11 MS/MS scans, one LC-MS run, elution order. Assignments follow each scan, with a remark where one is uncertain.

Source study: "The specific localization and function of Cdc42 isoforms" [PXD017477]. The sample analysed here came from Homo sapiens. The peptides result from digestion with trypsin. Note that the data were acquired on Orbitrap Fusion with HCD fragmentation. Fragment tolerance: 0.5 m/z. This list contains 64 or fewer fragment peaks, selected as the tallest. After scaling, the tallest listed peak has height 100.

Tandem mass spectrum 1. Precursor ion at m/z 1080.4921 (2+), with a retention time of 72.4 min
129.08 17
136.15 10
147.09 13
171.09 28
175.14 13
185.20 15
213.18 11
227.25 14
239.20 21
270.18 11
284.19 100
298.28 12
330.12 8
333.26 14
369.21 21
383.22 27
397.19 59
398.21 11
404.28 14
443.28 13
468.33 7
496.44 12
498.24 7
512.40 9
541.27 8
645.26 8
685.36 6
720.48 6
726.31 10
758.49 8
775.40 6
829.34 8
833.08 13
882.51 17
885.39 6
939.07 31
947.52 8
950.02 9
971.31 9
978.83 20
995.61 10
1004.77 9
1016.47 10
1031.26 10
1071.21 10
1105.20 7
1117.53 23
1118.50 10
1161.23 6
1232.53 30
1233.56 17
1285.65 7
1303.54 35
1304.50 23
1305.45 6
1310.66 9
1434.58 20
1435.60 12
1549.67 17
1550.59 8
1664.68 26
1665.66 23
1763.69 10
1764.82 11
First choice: VAILVDDM[+15.9949]AD[-18.0106]TCGTICHAADK
Estimated probability: 15%
Not ruled out: VAILVDDM[+15.9949]ADT[-18.0106]CGTICHAADK [10%]; VAILVDDM[+15.9949]ADTCGT[-18.0106]ICHAADK [10%]; other [65%]
The peaks do not settle the modification site.
Ion assignments, taking the likeliest candidate:
mz,ion
129.08,y_1-H2O
147.09,y_1
171.09,b_2
284.19,b_3
333.26,y_3
369.21,a_4
397.19,b_4
398.21,b_4 isotope
404.28,y_4
468.33,a_5
496.44,b_5
541.27,y_5
726.31,b_7
775.40,y_15++
833.08,y_16++
882.51,y_17++
939.07,y_18++
950.02,b_19++
995.61,y_19++
1031.26,y_20++
1285.65,b_13-NH3
1434.58,y_14
1435.60,y_14 isotope
1549.67,y_15
1550.59,y_15 isotope
1664.68,y_16
1665.66,y_16 isotope
1763.69,y_17
1764.82,y_17 isotope

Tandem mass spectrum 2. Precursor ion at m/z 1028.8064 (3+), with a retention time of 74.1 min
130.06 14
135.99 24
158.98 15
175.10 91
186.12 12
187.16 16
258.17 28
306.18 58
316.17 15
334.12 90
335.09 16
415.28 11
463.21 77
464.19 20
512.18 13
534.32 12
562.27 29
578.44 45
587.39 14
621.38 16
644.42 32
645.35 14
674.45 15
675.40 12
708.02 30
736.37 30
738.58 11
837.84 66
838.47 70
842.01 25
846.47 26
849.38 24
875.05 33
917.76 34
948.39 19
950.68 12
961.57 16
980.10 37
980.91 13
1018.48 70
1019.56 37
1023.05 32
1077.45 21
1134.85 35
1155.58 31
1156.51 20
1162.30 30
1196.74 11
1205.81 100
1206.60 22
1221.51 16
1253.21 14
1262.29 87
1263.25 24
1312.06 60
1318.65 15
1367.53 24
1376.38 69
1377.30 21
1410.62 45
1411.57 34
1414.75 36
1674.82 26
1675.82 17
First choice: FWEVISD[Dehydrated]EHGIDPTGTYHGDSDLQLDR
Estimated probability: 40%
Not ruled out: FWEVISDE[Dehydrated]HGIDPTGTYHGDSDLQLDR [20%]; FWEVISDEHGID[Dehydrated]PTGTYHGDSDLQLDR [10%]; FWEVIS[Dehydrated]DEHGIDPTGTYHGDSDLQLDR [10%]
The peaks do not settle the modification site.
Ion assignments, taking the likeliest candidate:
mz,ion
135.99,imm(Y)
158.98,imm(W)
175.10,y_1
306.18,a_2
316.17,b_2-H2O
334.12,b_2
463.21,b_3
464.19,b_3 isotope
534.32,a_4
562.27,b_4
578.44,y_10++
644.42,y_5
645.35,y_5 isotope
837.84,y_15++
842.01,y_23+++
846.47,y_7
875.05,y_24+++ or b_16-H2O++
917.76,y_25+++
961.57,y_8
980.10,y_26+++
1018.48,y_9
1019.56,y_9 isotope
1023.05,precursor-H2O+++
1155.58,y_10
1156.51,y_10 isotope
1162.30,y_21++
1196.74,y_22-H2O++
1205.81,y_22++
1221.51,b_22++
1253.21,y_23-H2O++
1262.29,y_23++
1312.06,y_24++
1318.65,y_11
1376.38,y_25++
1410.62,b_12
1411.57,b_12 isotope
1674.82,y_15
1675.82,y_15 isotope

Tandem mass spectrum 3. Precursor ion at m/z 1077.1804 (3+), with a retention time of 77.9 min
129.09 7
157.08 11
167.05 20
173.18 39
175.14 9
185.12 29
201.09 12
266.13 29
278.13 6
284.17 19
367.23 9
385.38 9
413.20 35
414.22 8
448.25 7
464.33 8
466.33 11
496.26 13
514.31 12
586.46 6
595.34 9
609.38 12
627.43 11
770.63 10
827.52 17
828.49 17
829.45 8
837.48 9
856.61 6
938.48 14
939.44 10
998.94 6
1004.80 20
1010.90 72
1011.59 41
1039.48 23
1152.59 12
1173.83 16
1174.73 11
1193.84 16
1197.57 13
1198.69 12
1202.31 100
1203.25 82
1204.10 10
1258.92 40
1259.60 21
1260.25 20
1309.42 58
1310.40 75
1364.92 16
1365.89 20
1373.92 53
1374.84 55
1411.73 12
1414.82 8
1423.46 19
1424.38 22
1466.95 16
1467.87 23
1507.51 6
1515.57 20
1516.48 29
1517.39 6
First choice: unidentified

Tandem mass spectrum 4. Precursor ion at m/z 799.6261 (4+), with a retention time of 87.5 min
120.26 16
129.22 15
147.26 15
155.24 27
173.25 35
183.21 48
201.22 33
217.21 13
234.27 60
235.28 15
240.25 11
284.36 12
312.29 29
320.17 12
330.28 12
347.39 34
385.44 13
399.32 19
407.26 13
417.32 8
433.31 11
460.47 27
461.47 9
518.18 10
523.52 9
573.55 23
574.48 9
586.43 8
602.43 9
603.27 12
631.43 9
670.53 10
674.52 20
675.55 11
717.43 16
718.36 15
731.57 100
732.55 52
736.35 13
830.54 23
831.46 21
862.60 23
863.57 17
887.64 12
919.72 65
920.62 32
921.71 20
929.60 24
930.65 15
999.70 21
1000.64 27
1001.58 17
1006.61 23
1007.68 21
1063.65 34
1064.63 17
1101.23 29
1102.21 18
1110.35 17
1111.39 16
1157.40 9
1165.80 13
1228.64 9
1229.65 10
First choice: ESESCD[-18.0106]CLQGFQLTHSLGGGTGSGMGTLLISK
Estimated probability: 10%
Not ruled out: ESES[-18.0106]CDCLQGFQLTHSLGGGTGSGMGTLLISK [10%]; ESE[-18.0106]SCDCLQGFQLTHSLGGGTGSGMGTLLISK [5%]; other [75%]
The peaks do not settle the modification site.
Ion assignments, taking the likeliest candidate:
mz,ion
120.26,imm(F)
129.22,y_1-H2O
147.26,y_1
217.21,b_2
234.27,y_2
330.28,y_3-NH3
347.39,y_3
433.31,b_4
460.47,y_4 or y_9++
573.55,y_5
574.48,y_5 isotope
674.52,y_6
675.55,y_6 isotope
731.57,y_7
732.55,y_7 isotope
736.35,b_7
862.60,y_8
887.64,y_19++ or y_27+++
919.72,y_9
920.62,y_9 isotope
1006.61,y_10
1063.65,y_11
1064.63,y_11 isotope
1110.35,y_23++

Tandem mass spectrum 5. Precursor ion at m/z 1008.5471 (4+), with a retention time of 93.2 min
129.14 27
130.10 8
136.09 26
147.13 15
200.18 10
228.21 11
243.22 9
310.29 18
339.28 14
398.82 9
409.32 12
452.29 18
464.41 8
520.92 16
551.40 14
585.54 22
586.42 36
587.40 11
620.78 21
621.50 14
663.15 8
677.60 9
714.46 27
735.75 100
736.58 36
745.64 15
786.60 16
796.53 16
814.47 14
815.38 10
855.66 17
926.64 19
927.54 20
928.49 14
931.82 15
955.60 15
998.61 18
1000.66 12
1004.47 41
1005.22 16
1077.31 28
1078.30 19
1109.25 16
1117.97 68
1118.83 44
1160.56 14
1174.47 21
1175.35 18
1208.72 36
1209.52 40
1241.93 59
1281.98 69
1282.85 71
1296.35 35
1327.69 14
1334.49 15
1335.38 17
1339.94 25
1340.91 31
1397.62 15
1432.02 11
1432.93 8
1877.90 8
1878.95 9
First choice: KDGNASGTT[-18.0106]LLEALDCILPPTRPTDKPLRLPLQDVYK
Estimated probability: 10%
Not ruled out: KDGNASGTTLLE[-18.0106]ALDCILPPTRPTDKPLRLPLQDVYK [10%]; KD[-18.0106]GNASGTTLLEALDCILPPTRPTDKPLRLPLQDVYK [5%]; KDGNASGT[-18.0106]TLLEALDCILPPTRPTDKPLRLPLQDVYK [5%]; other [70%]
The peaks do not settle the modification site.
Ion assignments, taking the likeliest candidate:
mz,ion
129.14,y_1-H2O
136.09,imm(Y)
147.13,y_1
310.29,y_2
409.32,y_3
464.41,b_10++
520.92,b_11++
585.54,b_12++
620.78,b_13++
677.60,b_14++
735.75,y_12++
745.64,y_19+++
786.60,b_16++
814.47,b_9
927.54,b_10
928.49,b_10 isotope
1004.47,precursor-H2O++++
1117.97,y_19++
1174.47,y_20++
1208.72,b_34+++
1281.98,b_25++ or y_22++
1339.94,y_23++
1432.02,y_25++

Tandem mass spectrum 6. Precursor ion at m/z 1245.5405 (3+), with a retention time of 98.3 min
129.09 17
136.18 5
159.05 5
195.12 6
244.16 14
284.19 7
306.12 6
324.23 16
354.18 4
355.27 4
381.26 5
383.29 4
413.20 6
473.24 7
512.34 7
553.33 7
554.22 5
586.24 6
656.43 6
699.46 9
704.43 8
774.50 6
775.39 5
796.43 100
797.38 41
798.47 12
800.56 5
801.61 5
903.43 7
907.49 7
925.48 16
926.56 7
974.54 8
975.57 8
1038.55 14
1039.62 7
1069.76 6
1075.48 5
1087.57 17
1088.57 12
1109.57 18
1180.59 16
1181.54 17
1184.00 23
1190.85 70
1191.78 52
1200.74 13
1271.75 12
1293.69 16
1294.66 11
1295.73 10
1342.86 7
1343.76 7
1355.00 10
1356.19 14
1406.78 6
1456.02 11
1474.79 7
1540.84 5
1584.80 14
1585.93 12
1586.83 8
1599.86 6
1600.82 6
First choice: SVHGFQMLYADCYMNREEFWEMFDGSLYHK isolated at M+1
Estimated probability: 85%
Not ruled out: other [15%]
Ion assignments:
mz,ion
129.09,y_1-H2O
136.18,imm(Y)
284.19,y_2
306.12,b_3-H2O
324.23,b_3
381.26,b_4
656.43,b_6
704.43,y_6
1069.76,y_25+++

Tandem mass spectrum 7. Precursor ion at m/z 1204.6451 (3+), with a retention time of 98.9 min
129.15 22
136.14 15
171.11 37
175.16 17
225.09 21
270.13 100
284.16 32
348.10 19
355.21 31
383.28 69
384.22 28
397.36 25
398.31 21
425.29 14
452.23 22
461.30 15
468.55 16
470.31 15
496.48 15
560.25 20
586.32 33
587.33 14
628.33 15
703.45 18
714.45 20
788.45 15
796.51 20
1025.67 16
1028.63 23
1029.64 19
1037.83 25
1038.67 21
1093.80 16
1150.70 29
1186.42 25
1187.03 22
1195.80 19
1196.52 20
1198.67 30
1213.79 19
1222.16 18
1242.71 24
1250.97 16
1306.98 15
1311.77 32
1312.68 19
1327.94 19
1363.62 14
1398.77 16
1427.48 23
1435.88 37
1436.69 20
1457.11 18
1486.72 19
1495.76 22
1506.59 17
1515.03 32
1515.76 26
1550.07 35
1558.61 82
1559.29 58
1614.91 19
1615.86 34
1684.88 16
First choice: VAVLISGTGSNLQ[Deamidated]ALIDSTREPNSSAQIDIVISNK
Estimated probability: 30%
Not ruled out: VAVLISGTGSNLQALIDSTREPN[Deamidated]SSAQIDIVISNK [25%]; VAVLISGTGSN[Deamidated]LQALIDSTREPNSSAQIDIVISNK [20%]; VAVLISGTGSNLQALIDSTREPNSSAQIDIVISNK isolated at M+1 [10%]; other [15%]
Ion assignments, taking the likeliest candidate:
mz,ion
129.15,y_1-H2O
171.11,b_2
270.13,b_3
348.10,y_3
383.28,b_4
461.30,y_4
496.48,b_5
560.25,y_5
788.45,y_7
1028.63,y_19-H2O++
1037.83,y_19++
1150.70,y_21++
1186.42,y_22++
1198.67,precursor-H2O+++
1250.97,y_23++
1398.77,y_26-H2O++
1427.48,y_27-H2O++
1486.72,y_28++
1515.03,y_29++
1558.61,y_30++
1614.91,y_15

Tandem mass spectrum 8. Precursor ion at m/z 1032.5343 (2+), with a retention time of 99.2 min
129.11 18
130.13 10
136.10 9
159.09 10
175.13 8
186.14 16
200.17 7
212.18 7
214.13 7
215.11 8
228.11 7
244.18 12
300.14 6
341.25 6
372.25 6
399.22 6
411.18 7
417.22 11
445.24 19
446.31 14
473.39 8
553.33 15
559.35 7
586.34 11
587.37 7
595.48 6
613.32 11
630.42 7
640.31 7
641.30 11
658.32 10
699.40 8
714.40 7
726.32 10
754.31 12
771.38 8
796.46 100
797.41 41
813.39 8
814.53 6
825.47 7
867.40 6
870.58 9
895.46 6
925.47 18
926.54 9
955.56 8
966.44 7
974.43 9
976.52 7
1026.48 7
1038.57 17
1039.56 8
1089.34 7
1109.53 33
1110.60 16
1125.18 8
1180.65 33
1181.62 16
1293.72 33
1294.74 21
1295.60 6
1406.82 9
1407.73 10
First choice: NVFD[Dehydrated]EAILAALEPPETQPK
Estimated probability: 55%
Not ruled out: NVFDE[Dehydrated]AILAALEPPETQPK [30%]; other [15%]
The peaks do not settle the modification site.
Ion assignments, taking the likeliest candidate:
mz,ion
129.11,y_1-H2O
186.14,a_2
214.13,b_2
244.18,y_2
372.25,y_3
473.39,y_4
559.35,a_5
630.42,a_6
640.31,b_6-H2O
641.30,b_6-NH3
658.32,b_6
699.40,y_6
754.31,b_7-NH3
771.38,b_7
796.46,y_7
797.41,y_7 isotope
867.40,b_8-NH3
925.47,y_8
926.54,y_8 isotope
955.56,b_9
1026.48,b_10
1038.57,y_9
1039.56,y_9 isotope
1109.53,y_10
1110.60,y_10 isotope
1180.65,y_11
1181.62,y_11 isotope
1293.72,y_12
1294.74,y_12 isotope
1406.82,y_13
1407.73,y_13 isotope

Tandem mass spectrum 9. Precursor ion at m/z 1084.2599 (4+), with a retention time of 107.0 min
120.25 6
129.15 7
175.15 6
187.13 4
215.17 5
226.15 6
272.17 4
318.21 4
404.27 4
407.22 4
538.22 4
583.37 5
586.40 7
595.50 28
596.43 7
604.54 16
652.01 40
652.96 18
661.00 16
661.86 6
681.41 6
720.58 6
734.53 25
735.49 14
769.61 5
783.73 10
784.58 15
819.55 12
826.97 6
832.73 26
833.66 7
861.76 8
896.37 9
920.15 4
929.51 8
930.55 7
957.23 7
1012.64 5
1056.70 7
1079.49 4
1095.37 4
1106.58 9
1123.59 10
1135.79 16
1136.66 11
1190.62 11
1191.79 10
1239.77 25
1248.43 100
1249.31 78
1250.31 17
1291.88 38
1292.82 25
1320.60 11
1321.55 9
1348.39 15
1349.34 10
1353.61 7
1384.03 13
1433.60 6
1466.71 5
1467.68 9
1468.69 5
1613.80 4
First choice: SSECMKDDPITLFVALSPQ[+0.9840]GTAQGELFLDDGHTFNYQTR isolated at M+1
Estimated probability: 45%
Not ruled out: SSECMKDDPITLFVALSPQGTAQ[+0.9840]GELFLDDGHTFNYQTR isolated at M+1 [35%]; SSECMKDDPITLFVALSPQGTAQGELFLDDGHTFNYQTR isolated at M+2 [10%]
Either deamidation, or the instrument picked a heavier isotope.
Ion assignments, taking the likeliest candidate:
mz,ion
120.25,imm(F)
404.27,y_3
407.22,b_4
538.22,b_5
595.50,b_11-H2O++
604.54,b_11++
652.01,b_12-H2O++
661.00,b_12++
681.41,y_5
734.53,b_13++
783.73,b_14++
819.55,b_15++
832.73,y_22+++
861.76,y_23+++
896.37,b_8
929.51,y_7
957.23,y_16++
1056.70,y_18++
1106.58,b_10 or y_9-NH3
1123.59,y_9
1135.79,y_20++ or b_32+++
1190.62,b_11-NH3
1191.79,b_11-NH3 isotope
1239.77,b_24++ or y_22-H2O++
1248.43,y_22++
1291.88,y_23++
1320.60,b_12
1321.55,b_12 isotope
1348.39,y_24++
1353.61,y_11
1384.03,y_25++
1433.60,y_26++
1466.71,y_12
1467.68,b_13
1468.69,b_13 isotope
1613.80,y_13

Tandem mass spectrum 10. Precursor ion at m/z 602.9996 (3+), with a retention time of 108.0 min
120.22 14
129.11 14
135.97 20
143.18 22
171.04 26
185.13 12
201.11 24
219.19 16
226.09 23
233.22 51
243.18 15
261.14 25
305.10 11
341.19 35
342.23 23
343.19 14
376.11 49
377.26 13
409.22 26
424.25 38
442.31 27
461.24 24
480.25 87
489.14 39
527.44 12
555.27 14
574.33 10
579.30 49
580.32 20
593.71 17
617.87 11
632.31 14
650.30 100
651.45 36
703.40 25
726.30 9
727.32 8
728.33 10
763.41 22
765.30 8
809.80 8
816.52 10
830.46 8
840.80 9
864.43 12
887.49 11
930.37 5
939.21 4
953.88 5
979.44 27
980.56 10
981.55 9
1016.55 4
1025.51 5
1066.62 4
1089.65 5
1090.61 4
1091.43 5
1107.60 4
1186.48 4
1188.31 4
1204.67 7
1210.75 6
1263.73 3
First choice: FLDLIPQDTLAVASFR isolated at M+1
Estimated probability: 99%
Ion assignments:
mz,ion
233.22,a_2
243.18,b_2-H2O
261.14,b_2
305.10,y_2-NH3
376.11,b_3
377.26,b_3 isotope
409.22,y_3
461.24,a_4
480.25,y_4
489.14,b_4
574.33,a_5
579.30,y_5
580.32,y_5 isotope
632.31,y_6-H2O
650.30,y_6
651.45,y_6 isotope
763.41,y_7
816.52,b_15++
830.46,y_15++
864.43,y_8
979.44,y_9
980.56,y_9 isotope
1025.51,b_9-H2O
1107.60,y_10
1204.67,y_11

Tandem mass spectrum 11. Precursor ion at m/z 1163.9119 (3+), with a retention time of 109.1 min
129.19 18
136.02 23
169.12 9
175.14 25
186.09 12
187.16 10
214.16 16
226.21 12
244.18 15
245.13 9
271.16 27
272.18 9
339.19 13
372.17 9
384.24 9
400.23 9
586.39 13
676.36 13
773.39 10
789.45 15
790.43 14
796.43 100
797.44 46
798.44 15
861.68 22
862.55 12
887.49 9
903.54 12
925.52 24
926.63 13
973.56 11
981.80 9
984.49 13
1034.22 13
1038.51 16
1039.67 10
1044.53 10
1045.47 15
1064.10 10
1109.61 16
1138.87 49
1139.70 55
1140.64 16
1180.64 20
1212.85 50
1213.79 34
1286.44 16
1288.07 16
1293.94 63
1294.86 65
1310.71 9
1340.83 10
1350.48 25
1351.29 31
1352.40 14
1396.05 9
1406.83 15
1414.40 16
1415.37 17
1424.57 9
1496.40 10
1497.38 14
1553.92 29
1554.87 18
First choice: VNGIDYQLYFPITQDREQ[Deamidated]LMFPFHFVDR
Estimated probability: 35%
Not ruled out: VNGIDYQLYFPITQ[Deamidated]DREQLMFPFHFVDR [30%]; VNGIDYQLYFPITQDREQLMFPFHFVDR isolated at M+1 [25%]
Either deamidation, or the instrument picked a heavier isotope.
Ion assignments, taking the likeliest candidate:
mz,ion
136.02,imm(Y)
175.14,y_1
186.09,a_2
214.16,b_2
271.16,b_3
372.17,y_3-NH3
384.24,b_4
773.39,b_7-NH3
903.54,b_8
1034.22,y_16++
1038.51,a_9
1138.87,y_18++
1212.85,y_19++
1293.94,y_20++
1310.71,b_11
1496.40,y_23++
1553.92,y_24++